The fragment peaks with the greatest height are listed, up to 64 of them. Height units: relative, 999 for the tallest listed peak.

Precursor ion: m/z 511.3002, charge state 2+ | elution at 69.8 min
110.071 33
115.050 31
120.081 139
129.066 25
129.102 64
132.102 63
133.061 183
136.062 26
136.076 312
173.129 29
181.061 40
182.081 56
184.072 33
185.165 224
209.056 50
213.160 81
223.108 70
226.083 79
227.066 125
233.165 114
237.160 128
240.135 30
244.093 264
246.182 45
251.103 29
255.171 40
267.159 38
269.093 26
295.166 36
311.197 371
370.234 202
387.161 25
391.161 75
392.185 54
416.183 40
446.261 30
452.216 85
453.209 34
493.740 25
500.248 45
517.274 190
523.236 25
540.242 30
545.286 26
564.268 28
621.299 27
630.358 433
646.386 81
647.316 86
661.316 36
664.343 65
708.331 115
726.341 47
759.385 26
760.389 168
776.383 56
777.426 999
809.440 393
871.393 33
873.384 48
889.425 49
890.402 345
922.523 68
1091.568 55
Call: VLYSIAEKV
Confidence in the match: 0.99
Competing matches: none found
PTMs: none | Chemical formula: C48H80N10O14 | Error: +0.3 ppm | Cleavages seen: 4 of 8 | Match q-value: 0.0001 | Species: Homo sapiens | Neutral mass: 1020.586 Da
Peak annotations:
imm Y: 136.076
a(2): 185.165
b(2): 213.160
y(2): 246.182
y(4): 446.261
y(7): 809.440
y(8): 922.523

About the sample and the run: Sampled organism(s): Homo sapiens. Experimental condition: material: primary tumor tissue (colon); clinical group: colorectal adenocarcinoma; extract: HLA class I peptides (W6/32 immunoprecipitation). Peptides analyzed as is, no protease digest. The instrument was Orbitrap Ascend.